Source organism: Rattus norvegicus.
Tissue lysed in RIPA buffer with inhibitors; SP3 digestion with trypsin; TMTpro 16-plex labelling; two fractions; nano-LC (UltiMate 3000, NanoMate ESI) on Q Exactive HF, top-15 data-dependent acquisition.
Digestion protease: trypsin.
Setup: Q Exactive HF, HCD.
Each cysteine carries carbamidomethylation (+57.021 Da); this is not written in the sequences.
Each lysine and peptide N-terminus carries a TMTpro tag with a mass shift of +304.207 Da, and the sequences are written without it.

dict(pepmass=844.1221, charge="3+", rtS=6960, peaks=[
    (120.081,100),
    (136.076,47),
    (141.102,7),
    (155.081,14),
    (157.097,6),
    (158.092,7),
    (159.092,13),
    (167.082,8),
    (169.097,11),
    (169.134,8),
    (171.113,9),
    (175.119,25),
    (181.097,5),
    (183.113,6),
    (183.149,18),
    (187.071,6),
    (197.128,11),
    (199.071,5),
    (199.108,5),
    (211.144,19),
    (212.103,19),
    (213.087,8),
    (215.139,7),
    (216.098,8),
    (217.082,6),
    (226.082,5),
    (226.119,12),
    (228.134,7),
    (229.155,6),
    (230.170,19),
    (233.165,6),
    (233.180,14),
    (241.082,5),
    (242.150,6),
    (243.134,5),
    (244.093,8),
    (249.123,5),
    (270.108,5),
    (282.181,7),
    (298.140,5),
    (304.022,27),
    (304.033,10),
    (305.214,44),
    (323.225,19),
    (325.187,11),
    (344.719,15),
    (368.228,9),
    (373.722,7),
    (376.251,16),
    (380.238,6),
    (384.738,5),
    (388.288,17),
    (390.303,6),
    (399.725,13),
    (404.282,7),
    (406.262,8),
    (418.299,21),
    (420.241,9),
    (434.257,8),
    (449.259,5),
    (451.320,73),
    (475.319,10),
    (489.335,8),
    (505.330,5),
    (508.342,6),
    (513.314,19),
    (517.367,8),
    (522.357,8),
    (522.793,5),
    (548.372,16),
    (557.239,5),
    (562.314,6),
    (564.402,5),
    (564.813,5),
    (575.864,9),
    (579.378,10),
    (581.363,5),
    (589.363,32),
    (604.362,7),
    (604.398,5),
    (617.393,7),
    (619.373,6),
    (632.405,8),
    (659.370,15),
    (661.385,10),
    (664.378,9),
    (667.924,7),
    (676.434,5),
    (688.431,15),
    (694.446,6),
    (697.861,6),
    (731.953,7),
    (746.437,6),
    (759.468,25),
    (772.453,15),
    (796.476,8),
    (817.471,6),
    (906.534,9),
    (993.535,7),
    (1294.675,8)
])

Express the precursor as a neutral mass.
Taking the proton mass 1.00728 off the m/z and then multiplying by 3 gives 2529.344 Da.

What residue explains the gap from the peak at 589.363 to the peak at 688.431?
Taking the difference yields 99.068, in agreement with valine (V), residue mass 99.068.

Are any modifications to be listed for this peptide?
No.

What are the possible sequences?
AVNVAFLGCPGFTEVLQTFR 99%

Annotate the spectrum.
120.081: F immonium | 305.214: cleaved tag | 589.363: b3 | 175.119: y1 | 759.468: b5 | 376.251: b1 | 688.431: b4 | 475.319: b2 | 906.534: b6 | 664.378: y5 | 1294.675: y11 | 158.092: y1-NH3 | 993.535: y8

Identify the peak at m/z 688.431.
m/z 688.431 is assigned as b4, that is, the first 4 residues (AVNV), charge 1+.

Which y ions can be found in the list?
y1, y5, y8 and y11.

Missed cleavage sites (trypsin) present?
It has none.